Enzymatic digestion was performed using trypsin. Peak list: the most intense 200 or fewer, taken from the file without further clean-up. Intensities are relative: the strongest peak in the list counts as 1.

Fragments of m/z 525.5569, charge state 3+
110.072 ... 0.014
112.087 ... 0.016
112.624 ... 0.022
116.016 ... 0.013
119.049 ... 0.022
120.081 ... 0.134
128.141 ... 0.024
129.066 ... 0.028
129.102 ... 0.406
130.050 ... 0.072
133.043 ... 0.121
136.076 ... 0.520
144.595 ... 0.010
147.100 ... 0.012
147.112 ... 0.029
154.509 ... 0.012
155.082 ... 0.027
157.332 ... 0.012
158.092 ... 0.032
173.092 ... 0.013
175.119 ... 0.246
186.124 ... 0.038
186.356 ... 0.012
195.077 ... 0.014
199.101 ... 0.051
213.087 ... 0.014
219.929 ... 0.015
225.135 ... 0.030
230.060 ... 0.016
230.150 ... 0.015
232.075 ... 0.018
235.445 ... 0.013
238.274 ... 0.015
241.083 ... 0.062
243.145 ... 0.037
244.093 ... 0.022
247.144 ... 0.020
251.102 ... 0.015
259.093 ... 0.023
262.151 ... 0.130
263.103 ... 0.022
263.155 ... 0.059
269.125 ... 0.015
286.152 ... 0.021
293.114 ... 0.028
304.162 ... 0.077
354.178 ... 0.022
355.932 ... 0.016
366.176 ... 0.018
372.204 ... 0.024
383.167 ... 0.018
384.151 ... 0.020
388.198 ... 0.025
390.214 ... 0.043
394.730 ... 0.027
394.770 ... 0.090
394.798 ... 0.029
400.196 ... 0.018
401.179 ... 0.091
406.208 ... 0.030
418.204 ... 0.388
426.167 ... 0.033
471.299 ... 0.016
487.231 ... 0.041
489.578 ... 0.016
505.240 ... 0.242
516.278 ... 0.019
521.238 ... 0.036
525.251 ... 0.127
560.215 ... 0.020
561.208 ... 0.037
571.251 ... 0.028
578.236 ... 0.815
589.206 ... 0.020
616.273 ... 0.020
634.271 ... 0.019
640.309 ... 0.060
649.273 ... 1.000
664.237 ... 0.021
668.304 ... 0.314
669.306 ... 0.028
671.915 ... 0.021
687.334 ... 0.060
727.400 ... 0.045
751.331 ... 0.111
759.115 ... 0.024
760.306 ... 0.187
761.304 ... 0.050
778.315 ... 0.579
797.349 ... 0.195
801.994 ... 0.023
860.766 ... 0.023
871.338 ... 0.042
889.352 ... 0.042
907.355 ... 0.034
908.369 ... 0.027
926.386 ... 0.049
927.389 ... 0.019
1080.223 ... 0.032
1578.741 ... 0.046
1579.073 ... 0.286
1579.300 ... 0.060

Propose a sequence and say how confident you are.
GGKFDYEEAC[+57.0215]NER (confidence 99%)

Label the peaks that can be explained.
112.087 → R-NH3 immonium
120.081 → F immonium
133.043 → C(cam) immonium
136.076 → Y immonium
158.092 → y1-NH3
175.119 → y1
186.124 → int(GK)
225.135 → b3-H2O
232.075 → int(AC[+57.0215])
241.083 → int(EE-H2O)
243.145 → b3
244.093 → int(NE)
259.093 → int(EE)
263.103 → int(FD)
286.152 → y2-H2O
293.114 → int(YE)
304.162 → y2
372.204 → b4-H2O
390.214 → b4
400.196 → y3-H2O
401.179 → y3-NH3
418.204 → y3
426.167 → int(FDY)
487.231 → b5-H2O
505.240 → b5
561.208 → y4-NH3
578.236 → y4
640.309 → a6
649.273 → y5
668.304 → b6
669.306 → b6 M+1
760.306 → y6-H2O
761.304 → y6-H2O M+1
778.315 → y6
797.349 → b7
889.352 → y7-H2O
907.355 → y7
926.386 → b8
927.389 → b8 M+1

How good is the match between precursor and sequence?
A theoretical m/z of 525.5562 puts the error at +1.4 ppm.